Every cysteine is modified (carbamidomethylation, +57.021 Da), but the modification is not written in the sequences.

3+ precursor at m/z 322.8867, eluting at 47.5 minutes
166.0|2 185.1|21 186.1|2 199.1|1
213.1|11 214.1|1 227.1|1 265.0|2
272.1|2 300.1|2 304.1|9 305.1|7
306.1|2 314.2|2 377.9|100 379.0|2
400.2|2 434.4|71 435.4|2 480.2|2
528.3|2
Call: VLLLQKPR [secure, 99%]
Mods: none
Molecular formula: C45H83N13O10
Calculated monoisotopic mass: 965.6386 Da
Mass error: -0.3 ppm
Cleavages seen: 2 of 7
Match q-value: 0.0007
Protein match: 8-oxo-dGTP diphosphatase (HNR31_002526, A0A7W0BYI2)
Protein positions: 27-34
Precursor neutral mass: 965.638 Da
Stretches of unproven order: L3-R8
What each peak is:
ion	m/z
y6++	377.9
y7++	434.4
b2	213.1
a2	185.1

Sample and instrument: Organism(s): Thermaerobacillus caldiproteolyticus. Secreted proteases of a thermophilic deep-sea hydrothermal vent bacterium were surveyed to understand its role in organic nitrogen degradation. The strain was grown in casein medium and the culture supernatant proteome was analysed in a single run. Proteolytic enzyme: trypsin. MS instrument: LTQ Orbitrap Elite | fragmentation: CID. Fragment m/z values are accurate only to about 0.5.